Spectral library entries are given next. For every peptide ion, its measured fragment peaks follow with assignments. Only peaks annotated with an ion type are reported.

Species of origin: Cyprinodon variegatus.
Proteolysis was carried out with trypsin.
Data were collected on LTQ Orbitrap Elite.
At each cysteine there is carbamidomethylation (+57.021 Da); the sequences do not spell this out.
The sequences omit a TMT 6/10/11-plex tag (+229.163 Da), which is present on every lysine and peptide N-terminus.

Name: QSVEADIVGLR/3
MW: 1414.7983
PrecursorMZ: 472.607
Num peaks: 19
102.055 20 immonium E
175.119 30 y1
230.170 41 whole tag
328.199 21 y3-NH3
330.234 17 a1
345.225 63 y3
358.229 47 b1
417.267 16 a2
427.268 12 y4-NH3
444.293 100 y4
516.335 30 a3
526.319 12 b3-H2O
544.330 60 b3
557.377 45 y5
645.376 17 a4
672.404 29 y6
673.370 71 b4
743.441 27 y7
859.436 82 b6
Confidence: 99%

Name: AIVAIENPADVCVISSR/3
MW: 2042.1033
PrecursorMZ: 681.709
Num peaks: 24
102.055 9 immonium E
133.043 7 immonium C(cam)
175.119 9 y1
230.171 11 whole tag
232.111 8 int(VC-CO)
260.107 9 int(VC)
284.124 19 int(PAD)
301.208 13 b1
332.157 7 y3-NH3
349.185 7 y3
386.296 9 a2
414.290 26 b2
462.266 7 y4
513.360 56 b3
561.334 8 y5
584.397 100 b4
697.481 22 b5
721.364 26 y6
820.437 20 y7
826.523 24 b6
935.461 19 y8
940.557 9 b7
1006.497 10 y9
1103.553 16 y10
Confidence: 99%